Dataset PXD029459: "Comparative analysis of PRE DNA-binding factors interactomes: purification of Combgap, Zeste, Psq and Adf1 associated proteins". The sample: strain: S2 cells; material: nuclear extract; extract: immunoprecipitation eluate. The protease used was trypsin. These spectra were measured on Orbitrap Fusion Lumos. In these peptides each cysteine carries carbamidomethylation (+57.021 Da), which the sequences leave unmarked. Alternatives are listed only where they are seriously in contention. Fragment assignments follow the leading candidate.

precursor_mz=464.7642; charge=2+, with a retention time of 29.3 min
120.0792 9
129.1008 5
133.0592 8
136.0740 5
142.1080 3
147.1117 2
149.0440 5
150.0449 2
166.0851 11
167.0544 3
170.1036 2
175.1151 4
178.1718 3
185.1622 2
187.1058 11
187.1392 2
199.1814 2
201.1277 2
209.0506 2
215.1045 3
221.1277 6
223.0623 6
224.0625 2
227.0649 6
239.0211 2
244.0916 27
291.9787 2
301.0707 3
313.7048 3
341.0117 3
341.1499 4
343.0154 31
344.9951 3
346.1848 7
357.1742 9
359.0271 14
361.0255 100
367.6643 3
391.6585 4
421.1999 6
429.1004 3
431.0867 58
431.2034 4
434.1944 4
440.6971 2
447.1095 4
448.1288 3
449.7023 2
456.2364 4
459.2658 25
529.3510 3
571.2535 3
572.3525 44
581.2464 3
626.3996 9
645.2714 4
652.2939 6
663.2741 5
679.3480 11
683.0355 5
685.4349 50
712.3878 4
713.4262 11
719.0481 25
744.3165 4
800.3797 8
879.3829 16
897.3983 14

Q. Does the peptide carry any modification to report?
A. No, none.

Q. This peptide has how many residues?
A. Number of residues: 8.

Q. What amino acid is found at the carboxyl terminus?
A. R = arginine.

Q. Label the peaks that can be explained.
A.
346.1848  y3 +NGR
459.2658  y4 +I
572.3525  y5 +L
685.4349  y6 +L
244.0916  b2 +DQ
357.1742  b3 +L
227.0649  b2-NH3

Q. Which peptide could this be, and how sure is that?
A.
* DQLLINGR, 0.90

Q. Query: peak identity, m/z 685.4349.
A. At m/z 685.4349 the ion is y6, which denotes the last 6 residues (LLINGR), charge 1+.

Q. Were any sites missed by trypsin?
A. No.

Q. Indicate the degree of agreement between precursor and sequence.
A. The calculated value is m/z 464.7642, and the resulting error is +0.1 ppm.

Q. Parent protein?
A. Protein muscleblind (mbl, O16011), residues 84 to 91 (not unique: other genes encoding it, 1).